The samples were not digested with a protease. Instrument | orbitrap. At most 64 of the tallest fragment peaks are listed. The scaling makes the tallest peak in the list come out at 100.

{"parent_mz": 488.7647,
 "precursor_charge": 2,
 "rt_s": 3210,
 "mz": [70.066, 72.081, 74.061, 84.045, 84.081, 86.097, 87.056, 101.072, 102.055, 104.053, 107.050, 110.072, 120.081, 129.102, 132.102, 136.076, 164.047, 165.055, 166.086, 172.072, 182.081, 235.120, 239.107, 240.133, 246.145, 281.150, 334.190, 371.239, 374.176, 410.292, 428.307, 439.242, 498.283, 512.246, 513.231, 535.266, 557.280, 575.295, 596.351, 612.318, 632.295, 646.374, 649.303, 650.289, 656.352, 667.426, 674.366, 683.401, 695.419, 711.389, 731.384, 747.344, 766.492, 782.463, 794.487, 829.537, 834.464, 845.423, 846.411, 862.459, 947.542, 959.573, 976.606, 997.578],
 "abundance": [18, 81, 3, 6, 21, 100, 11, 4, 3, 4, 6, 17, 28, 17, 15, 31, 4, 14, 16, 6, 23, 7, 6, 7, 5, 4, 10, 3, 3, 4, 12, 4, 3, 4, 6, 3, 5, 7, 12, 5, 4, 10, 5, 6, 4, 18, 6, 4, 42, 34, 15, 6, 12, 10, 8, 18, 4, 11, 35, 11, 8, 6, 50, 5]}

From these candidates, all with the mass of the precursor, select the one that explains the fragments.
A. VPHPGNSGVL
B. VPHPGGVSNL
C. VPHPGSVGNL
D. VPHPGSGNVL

Option C, VPHPGSVGNL. A count of matched b and y ions gives 3 for A, 5 for B, 7 for C and 4 for D.

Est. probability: 99%
Annotation: 70.066 imm. P; 72.081 imm. V; 86.097 imm. L/I; 87.056 imm. N; 110.072 imm. H; 132.102 y1; 246.145 y2; 334.190 b3; 512.246 internal PGSVGN; 557.280 b6-H2O; 575.295 b6; 656.352 b7-H2O; 674.366 b7; 731.384 b8; 845.423 b9